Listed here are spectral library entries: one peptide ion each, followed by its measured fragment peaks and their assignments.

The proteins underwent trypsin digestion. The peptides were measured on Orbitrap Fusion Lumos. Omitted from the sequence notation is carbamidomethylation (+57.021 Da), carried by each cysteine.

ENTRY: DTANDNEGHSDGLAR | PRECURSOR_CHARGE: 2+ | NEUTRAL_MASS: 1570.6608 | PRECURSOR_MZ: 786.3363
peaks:
110.071[0.07] "Imm-H"
144.065[0.09]
158.092[0.04] "y1-NH3"
175.119[0.27] "y1"
186.087[0.05] "internal AN"
189.087[0.22] "a2"
199.071[0.33] "b2-H2O"
217.081[0.22] "b2"
229.129[0.06] "y2-NH3"
230.077[0.07] "internal ND"
242.113[0.03]
244.093[0.04] "internal NE"
246.155[0.11] "y2"
270.107[0.30] "b3-H2O"
288.118[0.05] "b3"
301.113[0.06] "internal AND"
344.120[0.03] "internal NDN"
359.240[0.03] "y3"
378.194[0.06] "y7²⁺"
384.151[0.03] "b4-H2O"
402.163[0.05] "b4"
416.261[0.79] "y4"
472.280[0.04]
482.151[0.04]
499.180[0.04] "b5-H2O"
509.186[0.03]
510.237[0.03]
517.190[0.04] "b5"
519.735[0.04] "y10-NH3²⁺"
528.244[0.08] "y10²⁺"
531.288[0.18] "y5"
568.241[0.03]
577.248[0.03] "y11-NH3²⁺"
618.319[0.63] "y6"
648.268[0.04]
678.297[0.12] "y13²⁺"
683.785[0.03]
712.299[0.03]
725.795[0.03]
755.380[0.37] "y7"
760.293[0.05]
777.340[0.07]
794.386[0.03] "y8-H2O"
812.399[1.00] "y8"
923.431[0.24] "y9-H2O"
926.358[0.07] "a9"
941.442[0.32] "y9"
954.348[0.04] "b9"
1021.438[0.06]
1038.448[0.05] "y10-NH3"
1055.485[0.37] "y10"
1153.484[0.04] "y11-NH3"
1170.512[0.36] "y11"
1232.489[0.04]
1250.510[0.10]
1267.531[0.20] "y12-NH3"
1284.552[0.44] "y12"
1320.556[0.05]
1338.565[0.16] "y13-NH3"
1355.599[0.07] "y13"
1439.618[0.07] "y14-NH3"
1456.639[0.06] "y14"
1536.607[0.13]
1554.640[0.22]
Estimated probability: 99%

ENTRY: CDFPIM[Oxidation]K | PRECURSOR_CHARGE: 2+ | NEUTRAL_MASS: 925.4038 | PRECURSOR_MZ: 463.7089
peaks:
102.000[0.05]
110.071[0.08]
116.016[0.10]
120.071[0.03]
120.081[0.51] "Imm-F"
129.102[0.30] "y1-H2O"
130.086[0.18] "y1-NH3"
133.043[0.58] "a1"
136.075[0.09]
139.050[0.10]
144.011[0.05]
147.113[0.26] "y1"
157.060[0.16]
171.021[0.03]
180.101[0.03]
183.149[0.11] "internal PI-CO"
185.055[0.38]
193.095[0.03]
204.080[0.07]
211.144[0.16] "internal PI"
212.139[0.08]
213.032[0.07]
217.133[0.06] "internal FP-CO"
230.059[0.50]
230.149[0.33] "y2-CH4SO"
231.041[0.04]
235.108[0.05]
245.129[0.11] "internal FP"
246.180[0.03]
248.069[0.17] "a2"
252.645[0.08] "y4²⁺"
259.038[0.14]
276.064[1.00] "b2"
276.136[0.08] "y2-H2O"
294.147[0.70] "y2"
294.180[0.07] "y5-CH4SO²⁺"
312.192[0.06]
326.181[0.04] "y5²⁺"
343.233[0.11] "y3-CH4SO"
358.176[0.32] "internal PIM[Oxidation]"
360.100[0.05]
360.154[0.05] "internal DFP"
376.190[0.06]
378.111[0.06]
395.137[0.06] "a3"
405.122[0.07] "b3-H2O"
407.232[0.19] "y3"
422.274[0.04]
422.703[0.06]
423.133[0.36] "b3"
423.197[0.05]
440.286[0.70] "y4-CH4SO"
486.275[0.03] "y4-H2O"
502.175[0.03] "b4-H2O"
504.284[0.78] "y4"
505.298[0.11]
520.187[0.08] "b4"
569.343[0.04]
587.355[0.48] "y5-CH4SO"
615.256[0.04] "b5-H2O"
633.256[0.03]
651.351[0.46] "y5"
702.377[0.19] "y6-CH4SO"
766.375[0.11] "y6"
Estimated probability: 99%